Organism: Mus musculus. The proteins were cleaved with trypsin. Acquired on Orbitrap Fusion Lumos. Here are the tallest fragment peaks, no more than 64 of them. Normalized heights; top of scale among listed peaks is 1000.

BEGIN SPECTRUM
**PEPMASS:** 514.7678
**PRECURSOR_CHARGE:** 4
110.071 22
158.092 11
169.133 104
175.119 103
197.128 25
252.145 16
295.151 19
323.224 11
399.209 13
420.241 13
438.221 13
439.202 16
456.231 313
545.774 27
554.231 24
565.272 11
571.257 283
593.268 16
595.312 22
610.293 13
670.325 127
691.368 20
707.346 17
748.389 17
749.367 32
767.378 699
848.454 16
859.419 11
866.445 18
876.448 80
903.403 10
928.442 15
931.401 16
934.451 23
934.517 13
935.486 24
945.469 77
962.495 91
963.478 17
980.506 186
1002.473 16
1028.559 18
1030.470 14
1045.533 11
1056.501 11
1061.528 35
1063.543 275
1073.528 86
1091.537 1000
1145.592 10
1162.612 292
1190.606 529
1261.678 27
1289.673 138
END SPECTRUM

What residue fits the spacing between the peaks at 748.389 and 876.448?
Observed 128.059, residue mass 128.059, matched to glutamine (Q).

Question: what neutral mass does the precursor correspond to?
The calculation (m/z − 1.00728) × 4 returns 2055.042 Da.

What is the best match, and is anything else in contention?
(tmtpro)-DRDGQSQVVPVDGSHR 99%

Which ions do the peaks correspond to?
175.119 y1; 399.209 y3; 456.231 y4; 571.257 y5; 670.325 y6; 767.378 y7; 866.445 y8; 420.241 b1; 691.368 b3; 748.389 b4; 876.448 b5; 963.478 b6; 1091.537 b7; 1190.606 b8; 1289.673 b9; 158.092 y1-NH3; 295.151 y2-NH3; 438.221 y4-H2O; 439.202 y4-NH3; 554.231 y5-NH3; 749.367 y7-H2O; 859.419 b5-NH3; 945.469 b6-H2O; 1073.528 b7-H2O; 848.454 a5; 935.486 a6; 1063.543 a7; 1162.612 a8; 1261.678 a9; 169.133 VP-CO internal; 197.128 VP internal; 593.268 PVDGSH internal; 110.071 immonium H